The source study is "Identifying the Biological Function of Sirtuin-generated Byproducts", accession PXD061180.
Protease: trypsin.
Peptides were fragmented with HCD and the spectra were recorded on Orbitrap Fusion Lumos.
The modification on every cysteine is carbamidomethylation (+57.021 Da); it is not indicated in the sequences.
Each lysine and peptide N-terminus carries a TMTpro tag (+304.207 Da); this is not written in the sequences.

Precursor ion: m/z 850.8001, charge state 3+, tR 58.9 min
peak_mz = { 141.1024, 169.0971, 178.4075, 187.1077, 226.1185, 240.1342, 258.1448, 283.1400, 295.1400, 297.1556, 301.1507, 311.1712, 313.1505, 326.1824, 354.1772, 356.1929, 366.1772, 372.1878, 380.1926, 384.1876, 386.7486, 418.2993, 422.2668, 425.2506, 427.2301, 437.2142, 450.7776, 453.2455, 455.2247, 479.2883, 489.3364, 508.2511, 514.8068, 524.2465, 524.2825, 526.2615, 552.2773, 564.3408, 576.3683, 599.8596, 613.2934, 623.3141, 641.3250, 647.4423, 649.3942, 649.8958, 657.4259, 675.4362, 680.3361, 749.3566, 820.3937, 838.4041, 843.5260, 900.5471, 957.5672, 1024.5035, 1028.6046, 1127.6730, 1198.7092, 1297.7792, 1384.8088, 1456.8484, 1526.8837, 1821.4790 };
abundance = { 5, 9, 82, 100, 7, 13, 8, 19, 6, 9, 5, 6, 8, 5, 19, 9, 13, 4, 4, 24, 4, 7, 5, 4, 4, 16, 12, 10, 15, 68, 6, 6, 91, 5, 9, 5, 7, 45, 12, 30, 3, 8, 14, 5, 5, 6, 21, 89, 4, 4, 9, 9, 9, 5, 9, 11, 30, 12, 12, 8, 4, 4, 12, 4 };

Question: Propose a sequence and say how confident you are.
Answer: LASVPAGGAVAVSAAPGSAAPAAGSAPA, probability 99%

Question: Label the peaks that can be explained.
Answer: y2 at 187.1077; b4 at 675.4362; b9 at 1028.6046; y5-H2O at 384.1876; b4-H2O at 657.4259; int(PAGGA) at 354.1772; int(PAGG) at 283.1400; y6-H2O at 455.2247; y8 at 641.3250; y3-H2O at 240.1342; b10 at 1127.6730; b15 at 1526.8837; b3 at 576.3683; b11 at 1198.7092; y13 at 1024.5035; int(PAGGAV) at 453.2455; b6 at 843.5260; y2-H2O at 169.0971; int(AAPG) at 297.1556; b8 at 957.5672; b12 at 1297.7792; int(APGS) at 313.1505; y3 at 258.1448; y8-H2O at 623.3141; b1 at 418.2993; int(PAG) at 226.1185; b2 at 489.3364; int(AAPA) at 311.1712; a4 at 647.4423; b7 at 900.5471; y7-H2O at 526.2615; b13 at 1384.8088

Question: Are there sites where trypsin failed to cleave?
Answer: No site was missed.